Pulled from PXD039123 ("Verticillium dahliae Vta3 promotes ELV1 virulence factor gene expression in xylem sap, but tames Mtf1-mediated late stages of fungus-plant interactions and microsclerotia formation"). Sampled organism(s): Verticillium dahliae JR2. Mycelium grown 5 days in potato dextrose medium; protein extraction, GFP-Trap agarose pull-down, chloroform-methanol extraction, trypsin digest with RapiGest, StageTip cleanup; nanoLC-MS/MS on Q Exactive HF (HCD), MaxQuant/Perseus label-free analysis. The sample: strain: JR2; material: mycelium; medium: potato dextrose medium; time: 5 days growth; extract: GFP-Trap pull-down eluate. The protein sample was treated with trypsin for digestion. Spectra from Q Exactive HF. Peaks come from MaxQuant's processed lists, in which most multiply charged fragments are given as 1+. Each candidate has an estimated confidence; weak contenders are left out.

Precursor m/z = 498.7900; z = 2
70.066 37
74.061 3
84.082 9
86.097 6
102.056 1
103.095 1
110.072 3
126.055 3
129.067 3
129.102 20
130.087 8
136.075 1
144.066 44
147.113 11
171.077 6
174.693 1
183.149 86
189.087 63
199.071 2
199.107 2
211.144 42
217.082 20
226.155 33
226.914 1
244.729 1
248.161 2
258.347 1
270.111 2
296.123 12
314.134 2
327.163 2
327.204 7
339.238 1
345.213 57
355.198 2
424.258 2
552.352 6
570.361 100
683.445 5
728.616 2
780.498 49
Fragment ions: 70.066 -> imm(P), 74.061 -> imm(T), 84.082 -> imm(K-NH3), 86.097 -> imm(L/I), 129.102 -> y1-H2O, 130.087 -> y1-NH3, 147.113 -> y1, 183.149 -> internal PL-CO, 189.087 -> a2, 199.071 -> b2-H2O, 199.107 -> internal TP, 211.144 -> internal PL, 217.082 -> b2, 226.155 -> internal PK, 248.161 -> y2, 296.123 -> b3-H2O, 314.134 -> b3, 327.204 -> y3-H2O, 339.238 -> internal LPK, 345.213 -> y3, 424.258 -> internal PKPT, 552.352 -> y5-H2O, 570.361 -> y5, 683.445 -> y6, 780.498 -> y7
Plausible peptides:
1. DTPLPKPTK [99%]
Chemical formula: C45H77N11O14
Precursor error: +0.3 ppm
Backbone bonds with an ion: 6 of 8
Measured neutral mass: 995.565 Da